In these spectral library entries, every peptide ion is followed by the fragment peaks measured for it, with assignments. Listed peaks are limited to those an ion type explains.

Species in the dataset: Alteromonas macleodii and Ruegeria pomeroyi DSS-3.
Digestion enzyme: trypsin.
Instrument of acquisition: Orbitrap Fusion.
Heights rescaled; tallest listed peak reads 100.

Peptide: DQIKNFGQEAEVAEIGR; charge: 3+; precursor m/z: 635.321
158.092 9 (y1-NH3+)
171.113 10 (VA internal)
173.092 10 (EA-CO internal)
175.119 30 (y1+)
183.076 6 (EA-H2O internal)
186.087 9 (GQ internal)
201.087 35 (EA internal)
215.114 9 (y2-NH3+)
216.097 8 (a2+)
226.082 11 (b2-H2O+)
227.066 19 (b2-NH3+)
229.116 7 (EV internal)
232.140 23 (y2+)
242.186 6 (IK internal)
244.092 95 (b2+)
300.154 9 (AEV internal)
328.197 9 (y3-NH3+)
345.224 41 (y3+)
357.175 15 (b3+)
466.232 6 (b8++)
474.266 38 (y4+)
522.245 6 (b9-NH3++)
530.756 12 (b9++)
545.303 100 (y5+)
599.313 9 (b5+)
644.372 77 (y6+)
746.383 9 (b6+)
773.414 62 (y7+)
803.405 10 (b7+)
844.451 43 (y8+)
931.464 12 (b8+)
955.490 7 (y9-H2O+)
973.493 21 (y9+)
Posterior probability: 99%

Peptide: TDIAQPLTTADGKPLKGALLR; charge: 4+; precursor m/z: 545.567
157.133 6 (IA-CO internal)
173.092 9 (TA internal)
175.119 18 (y1+)
183.149 33 (PL-CO internal)
185.092 7 (TT-H2O internal)
185.128 9 (IA internal)
186.123 16 (GK internal)
189.087 20 (a2+)
200.103 18 (AQ internal)
201.123 12 (DI-CO internal)
203.102 6 (TT internal)
211.144 16 (PL internal)
215.138 5 (LT internal)
217.082 40 (b2+)
229.118 7 (DI internal)
288.118 5 (TAD internal)
294.181 7 (PLT-H2O internal)
301.150 7 (DGK internal)
312.155 6 (b3-H2O+)
312.191 12 (PLT internal)
313.187 8 (IAQ internal)
330.165 23 (b3+)
389.165 5 (TTAD internal)
401.203 15 (b4+)
434.292 17 (y8++)
526.850 17 (y10++)
529.261 20 (b5+)
529.346 27 (y5+)
551.001 9 (y16+++)
584.364 13 (y11++)
599.302 5 (PLTTAD internal)
619.882 17 (y12++)
626.312 7 (b6+)
657.439 14 (y6+)
670.406 24 (y13++)
711.925 5 (y14-H2O++)
720.929 48 (y14++)
770.524 6 (y7+)
777.472 10 (y15++)
816.992 9 (y16-H2O++)
825.997 31 (y16++)
867.576 100 (y8+)
1052.694 11 (y10+)
1167.722 8 (y11+)
1238.756 6 (y12+)
Posterior probability: 99%

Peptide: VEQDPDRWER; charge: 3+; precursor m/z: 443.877
158.092 3 (y1-NH3+)
175.119 23 (y1+)
201.123 24 (a2+)
213.087 2 (DP internal)
229.118 8 (b2+)
244.091 2 (QD internal)
304.161 2 (y2+)
323.674 19 (y4++)
369.188 2 (PDR internal)
381.190 2 (y5++)
421.202 9 (y6-NH3++)
429.714 100 (y6++)
478.717 2 (y7-NH3++)
487.227 4 (y7++)
490.241 6 (y3+)
542.251 4 (y8-H2O++)
542.746 10 (y8-NH3++)
551.257 20 (y8++)
606.773 8 (y9-H2O++)
615.777 27 (y9++)
629.314 2 (y4-NH3+)
646.341 2 (y4+)
684.309 5 (PDRWE internal)
744.341 3 (y5-NH3+)
841.394 6 (y6-NH3+)
956.420 2 (y7-NH3+)
Posterior probability: 99%

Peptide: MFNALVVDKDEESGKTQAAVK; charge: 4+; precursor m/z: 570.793
246.181 13 (y2+)
251.121 100 (a2+)
279.116 18 (b2+)
284.196 14 (ALV internal)
299.171 37 (NAL internal)
333.155 30 (FNA internal)
393.158 10 (b3+)
617.363 18 (y6+)
631.814 9 (b11++)
695.861 15 (y13++)
753.375 28 (y14++)
802.481 9 (y8+)
802.909 43 (y15++)
852.443 39 (y16++)
889.512 15 (y9+)
908.986 17 (y17++)
944.504 10 (y18++)
1262.620 14 (b11+)
Posterior probability: 99%

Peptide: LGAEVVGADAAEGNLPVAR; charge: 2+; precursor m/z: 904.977
171.112 12 (b2+)
175.119 10 (y1+)
197.128 5 (PV internal)
201.087 10 (AE internal)
201.123 4 (EV-CO internal)
229.116 6 (EV internal)
242.149 15 (b3+)
246.155 5 (y2+)
258.108 21 (GAE internal)
300.154 10 (AEV internal)
343.196 8 (a4+)
353.181 7 (b4-H2O+)
357.176 29 (GAEV internal)
371.191 30 (b4+)
442.273 42 (y4+)
452.245 4 (b5-H2O+)
470.260 24 (b5+)
541.335 4 (a6+)
555.364 6 (y5+)
569.329 5 (b6+)
669.402 3 (y6+)
726.424 22 (y7+)
855.467 15 (y8+)
926.503 18 (y9+)
997.540 29 (y10+)
1112.566 28 (y11+)
1183.603 16 (y12+)
1240.625 100 (y13+)
1339.694 57 (y14+)
1438.762 10 (y15+)
Posterior probability: 99%

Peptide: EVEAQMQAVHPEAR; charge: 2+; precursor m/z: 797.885
175.119 16 (y1+)
183.077 8 (EA-H2O internal)
200.103 15 (AQ internal)
201.087 13 (EA internal)
201.123 38 (a2+)
211.107 24 (b2-H2O+)
229.117 21 (b2+)
246.156 37 (y2+)
260.106 5 (QM internal)
311.135 11 (EAQ-H2O internal)
329.145 12 (EAQ internal)
331.144 6 (AQM internal)
340.149 23 (b3-H2O+)
358.161 21 (b3+)
388.165 4 (QMQ internal)
411.187 15 (b4-H2O+)
428.213 2 (VEAQ internal)
429.196 9 (b4+)
455.226 7 (y4-NH3+)
472.251 100 (y4+)
519.764 4 (y9++)
539.249 7 (b5-H2O+)
557.258 9 (b5+)
575.281 6 (y10-NH3++)
609.310 64 (y5+)
619.307 6 (y11++)
670.285 5 (b6-H2O+)
683.830 7 (y12++)
688.297 4 (b6+)
708.379 32 (y6+)
779.413 45 (y7+)
788.879 5 (parent-H2O++)
789.385 6 (parent-H2O++ M+1)
869.381 8 (b8-H2O+)
887.386 8 (b8+)
890.456 11 (y8-NH3+)
907.472 50 (y8+)
986.457 2 (b9+)
1038.513 57 (y9+)
1123.510 7 (b10+)
1149.556 8 (y10-NH3+)
1166.568 25 (y10+)
1237.604 16 (y11+)
1366.655 10 (y12+)
Posterior probability: 99%